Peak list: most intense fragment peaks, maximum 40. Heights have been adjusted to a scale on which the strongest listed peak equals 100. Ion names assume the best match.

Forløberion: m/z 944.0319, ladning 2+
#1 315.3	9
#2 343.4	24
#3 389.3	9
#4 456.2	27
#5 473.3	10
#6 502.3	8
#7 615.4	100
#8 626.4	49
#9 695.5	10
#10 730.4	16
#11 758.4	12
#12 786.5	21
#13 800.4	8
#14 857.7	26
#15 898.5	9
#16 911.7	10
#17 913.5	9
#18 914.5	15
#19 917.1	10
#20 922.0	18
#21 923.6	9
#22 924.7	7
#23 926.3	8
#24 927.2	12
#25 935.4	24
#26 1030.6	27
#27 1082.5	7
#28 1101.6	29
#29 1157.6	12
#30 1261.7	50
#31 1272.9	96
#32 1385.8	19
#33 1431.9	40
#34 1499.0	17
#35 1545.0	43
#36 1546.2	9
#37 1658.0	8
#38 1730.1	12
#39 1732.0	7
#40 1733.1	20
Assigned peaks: 389.3: y3, 502.3: y4, 615.4: y5, 730.4: y6, 1030.6: y9, 1101.6: y10, 1261.7: y11, 1431.9: y12, 1545.0: y13, 343.4: b1, 456.2: b2, 626.4: b3, 786.5: b4, 857.7: b5, 914.5: b6, 1157.6: b8, 1272.9: b9, 1385.8: b10, 1499.0: b11, 800.4: b12^2, 315.3: a1, 758.4: a4, 935.4: parent-H2O^2
Best match: (tmt)-ILK(ac)C(cam)AGNEDIITLR
How sure: high, 99%
PTMs: a TMT 6/10/11-plex tag on the N-terminus, acetylation on K3 and carbamidomethylation on C4
Formula: C79[13C]4H144N21[15N]O25S
Precursor mass error: -0.3 ppm
Intensity explained: 80%
Cleavages seen: 11 of 13
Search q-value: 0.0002
Protein match: Proliferating cell nuclear antigen (PCNA, P12004)
Residues: 78-91
Neutral mass: 1886.049 Da
Order not fixed by the main ion series: N7-E8, L13-R14

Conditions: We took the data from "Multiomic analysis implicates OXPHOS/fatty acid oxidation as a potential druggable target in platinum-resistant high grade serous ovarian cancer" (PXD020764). The sample comes from Homo sapiens. Cell lysates digested, acetyl-lysine peptides enriched with an antibody, TMT-10plex labelled with a pooled bridge channel, analysed by LC-MS/MS on an Orbitrap Fusion. Sample conditions: material: cells; health: high grade serous ovarian cancer; extract: acetyl-lysine peptide enrichment (acetylome); multiplexed conditions: cell line pairs (platinum-sensitive and resistant), carboplatin 8 h, 24 h or vehicle, plus bridge channel. For digestion, trypsin was used. Fragment spectra were generated by CID and measured on Orbitrap Fusion. Fragment tolerance: 0.5 m/z.